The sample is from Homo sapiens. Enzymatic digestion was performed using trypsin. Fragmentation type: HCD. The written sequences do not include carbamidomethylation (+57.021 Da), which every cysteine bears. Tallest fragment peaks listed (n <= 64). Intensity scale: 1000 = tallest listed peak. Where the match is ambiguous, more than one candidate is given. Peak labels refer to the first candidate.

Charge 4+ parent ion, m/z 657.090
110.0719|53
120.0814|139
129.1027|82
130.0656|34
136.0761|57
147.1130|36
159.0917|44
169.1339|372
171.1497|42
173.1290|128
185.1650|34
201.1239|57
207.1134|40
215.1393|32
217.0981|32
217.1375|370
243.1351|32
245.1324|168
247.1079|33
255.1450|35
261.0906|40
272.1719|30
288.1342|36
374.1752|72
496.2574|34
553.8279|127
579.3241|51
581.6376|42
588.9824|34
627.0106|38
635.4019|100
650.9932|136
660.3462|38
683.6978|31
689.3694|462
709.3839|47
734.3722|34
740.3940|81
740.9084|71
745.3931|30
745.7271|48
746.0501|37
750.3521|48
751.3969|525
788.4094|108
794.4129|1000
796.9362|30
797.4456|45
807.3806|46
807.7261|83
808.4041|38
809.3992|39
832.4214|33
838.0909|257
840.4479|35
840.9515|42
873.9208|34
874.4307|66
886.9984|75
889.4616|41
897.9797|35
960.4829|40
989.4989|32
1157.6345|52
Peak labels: 110.0719 (immonium H); 159.0917 (immonium W); 173.1290 (internal SL-CO); 201.1239 (internal SL); 217.1375 (a2); 245.1324 (b2); 255.1450 (y2-NH3); 261.0906 (internal ME); 272.1719 (y2); 288.1342 (internal WT); 374.1752 (b3); 553.8279 (y9^2); 588.9824 (y14^3); 635.4019 (y5); 689.3694 (y17^3); 751.3969 (y18^3); 794.4129 (y19^3); 838.0909 (y20^3)
Shortlist: {"LMEWTSLQNMRETRVDLHLPR": "90%"}
Modifications: none
Chemical formula: C113H185N35O33S2
Calculated mass: 2624.3315 Da
Bond coverage: 8 of 20
Protein match: Serpin B3 (SERPINB3, P29508)
Location: 266-286
Protein's organism: Homo sapiens
Neutral mass: 2624.331 Da